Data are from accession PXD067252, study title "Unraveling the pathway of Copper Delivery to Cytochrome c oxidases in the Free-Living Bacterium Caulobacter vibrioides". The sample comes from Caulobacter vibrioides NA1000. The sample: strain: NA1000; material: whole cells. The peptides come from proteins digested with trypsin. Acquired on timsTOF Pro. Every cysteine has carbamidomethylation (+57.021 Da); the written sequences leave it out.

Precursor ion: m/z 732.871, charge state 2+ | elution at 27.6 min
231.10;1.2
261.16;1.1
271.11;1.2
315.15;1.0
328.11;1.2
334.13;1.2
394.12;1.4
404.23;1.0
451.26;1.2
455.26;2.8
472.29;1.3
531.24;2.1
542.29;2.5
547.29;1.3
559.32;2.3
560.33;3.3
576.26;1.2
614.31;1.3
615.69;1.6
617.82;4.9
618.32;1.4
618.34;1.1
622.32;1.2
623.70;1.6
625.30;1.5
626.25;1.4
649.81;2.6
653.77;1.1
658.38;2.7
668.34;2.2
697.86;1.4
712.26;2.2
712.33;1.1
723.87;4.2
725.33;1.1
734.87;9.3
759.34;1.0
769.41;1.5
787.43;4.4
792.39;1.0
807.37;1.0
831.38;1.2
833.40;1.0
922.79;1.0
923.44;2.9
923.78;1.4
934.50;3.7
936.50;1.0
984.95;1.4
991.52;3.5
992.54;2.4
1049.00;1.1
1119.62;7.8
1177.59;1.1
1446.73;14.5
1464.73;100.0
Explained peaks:
231.10 b2
328.11 b3-18
455.26 y4-17
472.29 y4
531.24 b5
542.29 y5-17
559.32 y5
617.82 y11^2+
658.38 y6
668.34 y12^2+
723.87 prec-18^2+
769.41 y7-18
787.43 y7
934.50 y8
991.52 y9
1119.62 y10
1464.73 prec
Possible peptides:
#1 ETDKGFEVSPSIR, probability 99%
Molecular formula: C63H101N17O23; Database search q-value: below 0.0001; Source protein: Nucleoside phosphorylase (CCNA_02349, A0A0H3C8U9); Residues: 132-144; Observed mass: 1463.727 Da; Residues whose order the peaks leave open: P10-R13